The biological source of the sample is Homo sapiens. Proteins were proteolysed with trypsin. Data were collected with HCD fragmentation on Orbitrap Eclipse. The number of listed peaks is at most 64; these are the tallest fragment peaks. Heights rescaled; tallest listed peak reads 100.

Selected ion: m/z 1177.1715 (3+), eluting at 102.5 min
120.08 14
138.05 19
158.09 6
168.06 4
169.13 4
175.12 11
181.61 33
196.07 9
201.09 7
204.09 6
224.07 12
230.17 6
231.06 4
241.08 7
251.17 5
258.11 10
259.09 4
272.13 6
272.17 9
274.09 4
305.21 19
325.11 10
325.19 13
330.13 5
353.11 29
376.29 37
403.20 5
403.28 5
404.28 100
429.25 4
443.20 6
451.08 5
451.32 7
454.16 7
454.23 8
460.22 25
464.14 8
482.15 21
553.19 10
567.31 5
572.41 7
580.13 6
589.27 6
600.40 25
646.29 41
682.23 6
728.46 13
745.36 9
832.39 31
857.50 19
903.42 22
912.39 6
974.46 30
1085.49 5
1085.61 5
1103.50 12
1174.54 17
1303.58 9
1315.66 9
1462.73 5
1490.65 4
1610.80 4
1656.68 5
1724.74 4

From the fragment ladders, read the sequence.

The precursor ion (m/z 1177.1715, charge 3+) has a neutral mass of 3528.493 Da.

For the y series, read from the C-terminus and start from water plus a proton (19.018):
y1 175.12: +156.10 = R
y? 403.20: +228.08 = a gap consistent with M + P, or N + N
y? 460.22: +57.02 = G
y? 589.27: +129.05 = E
y? 646.29: +57.02 = G
y? 745.36: +99.07 = V
y? 832.39: +87.03 = S
y? 903.42: +71.03 = A
y? 974.46: +71.04 = A
y? 1103.50: +129.04 = E
y? 1174.54: +71.04 = A
y? 1303.58: +129.04 = E
Beyond the last y ion, up to the whole peptide (MH+): 2225.92 = a gap (residues unknown)

b-ion ladder, read starting at the N-terminus, from a single proton (1.007):
b1 404.28: +403.27 = V with the terminal +304.21
b3 600.40: +196.12 = a gap consistent with P + V
b4 728.46: +128.06 = Q
b5 857.50: +129.04 = E
b7 1085.61: +228.11 = a gap consistent with D + L/I, or E + V, or M + P
b9 1315.66: +230.05 = possibly D + D
b10 1462.73: +147.07 = F

The complement of y 1303.58 lies 764.20 from b 1462.73: a gap (residues unknown)

So far the sequence reads [TMTpro]-V{196.12}QE{228.11}{230.05}F{764.20}EAEAASVGEG{228.08}R, with masses in place of the unread parts.

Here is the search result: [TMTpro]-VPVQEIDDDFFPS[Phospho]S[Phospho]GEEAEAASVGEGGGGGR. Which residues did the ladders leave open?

Gap 196.12 -> PV (196.121)
Gap 228.11 -> ID (228.111)
Gap 230.05 -> DD (230.054)
Gap 764.20 -> FPS[Phospho]S[Phospho]GE (764.182)
Gap 228.08 -> GGGG (228.086)
Total: 3528.493 Da calculated, 3528.493 Da from the precursor.

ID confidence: 99%
Peak annotations:
120.08,imm. F
158.09,y_1-NH3
175.12,y_1
201.09,internal EA
231.06,internal DD
241.08,internal EE-H2O
258.11,internal QE
259.09,internal EE
272.13,y_3-NH3
305.21,whole tag
325.19,internal PVQ
330.13,internal EEA
376.29,a_1
403.20,y_5
404.28,b_1
443.20,y_6-NH3
454.23,internal PVQE
460.22,y_6
567.31,internal PVQEI
572.41,a_3
589.27,y_7
600.40,b_3
646.29,y_8
728.46,b_4
745.36,y_9
832.39,y_10
857.50,b_5
903.42,y_11
974.46,y_12
1085.49,y_13-H2O
1085.61,b_7
1103.50,y_13
1174.54,y_14
1303.58,y_15
1315.66,b_9
1462.73,b_10